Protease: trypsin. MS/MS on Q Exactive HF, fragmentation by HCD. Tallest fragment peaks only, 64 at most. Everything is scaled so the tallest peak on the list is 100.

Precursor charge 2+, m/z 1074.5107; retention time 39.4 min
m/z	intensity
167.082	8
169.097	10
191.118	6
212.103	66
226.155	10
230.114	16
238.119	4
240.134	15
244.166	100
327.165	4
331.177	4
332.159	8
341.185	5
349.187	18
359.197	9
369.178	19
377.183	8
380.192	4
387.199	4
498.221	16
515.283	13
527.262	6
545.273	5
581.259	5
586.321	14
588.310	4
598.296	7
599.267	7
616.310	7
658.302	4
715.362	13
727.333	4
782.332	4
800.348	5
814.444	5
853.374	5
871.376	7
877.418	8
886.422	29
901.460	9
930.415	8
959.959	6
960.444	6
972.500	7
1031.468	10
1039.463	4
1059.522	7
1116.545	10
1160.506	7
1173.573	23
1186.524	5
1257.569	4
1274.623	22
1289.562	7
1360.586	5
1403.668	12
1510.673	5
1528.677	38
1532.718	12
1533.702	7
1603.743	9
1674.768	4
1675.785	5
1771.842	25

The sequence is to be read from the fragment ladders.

For precursor m/z 1074.5107 and charge 2+: neutral mass 2147.007 Da.

y ladder (C-terminus first), start = water + proton (19.018):
y2 244.166: +225.148 = a gap that fits K + P (order open)
y3 359.197: +115.031 = D
y 515.283: +156.086 = a gap that fits R, or G + V (order open)
y 586.321: +71.038 = A
y 715.362: +129.041 = E
y 901.460: +186.098 = a gap that fits W, or S + V (order open)
y 972.500: +71.040 = A
y 1059.522: +87.022 = S
y 1116.545: +57.023 = G
y 1173.573: +57.028 = G
y 1274.623: +101.050 = T
y 1403.668: +129.045 = E
y 1532.718: +129.050 = E
y 1603.743: +71.025 = A
y 1674.768: +71.025 = A
Interval from the last y ion to the full peptide (MH+): 473.25 = a stretch of undetermined residues

From the N-terminus, the b series, with one proton (1.007) as its origin:
b 230.114: +229.107 = a gap that fits Q + T (order open)
b 377.183: +147.069 = F
b 545.273: +168.090 = a gap that fits A + P (order open)
b 616.310: +71.037 = A

Between the cleavages of b 377.183 and y 1674.768, by the precursor mass: 97.07 = P

Reading, N- to C-terminus: <gap 229.107>FPAAEETGGSA<gap 186.098>EA<gap 156.086>D<gap 225.148> (unresolved stretches are given as masses).

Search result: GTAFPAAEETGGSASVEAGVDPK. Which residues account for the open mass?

- GTA: calculated 229.106, observed 229.107
- SV: calculated 186.100, observed 186.098
- GV: calculated 156.090, observed 156.086
- PK: calculated 225.148, observed 225.148
The whole peptide comes to 2147.002 Da, against 2147.007 measured.

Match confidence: very strong, 99%
Marked peaks:
y2: 244.166
y3: 359.197
y5: 515.283
y6: 586.321
y7: 715.362
y9: 901.460
y10: 972.500
y11: 1059.522
y12: 1116.545
y13: 1173.573
y14: 1274.623
y15: 1403.668
y16: 1532.718
y17: 1603.743
y18: 1674.768
y19: 1771.842
y19++: 886.422
y20++: 959.959
b3: 230.114
b4: 377.183
b6: 545.273
b7: 616.310
y2-H2O: 226.155
y3-H2O: 341.185
y19-H2O++: 877.418
b3-H2O: 212.103
b6-H2O: 527.262
b7-H2O: 598.296
b8-H2O: 727.333
a4: 349.187
internal PA: 169.097
internal PAA: 240.134
internal PAAE: 369.178
internal PAAEE: 498.221
internal PAAEET: 599.267
y18 isotope: 1675.785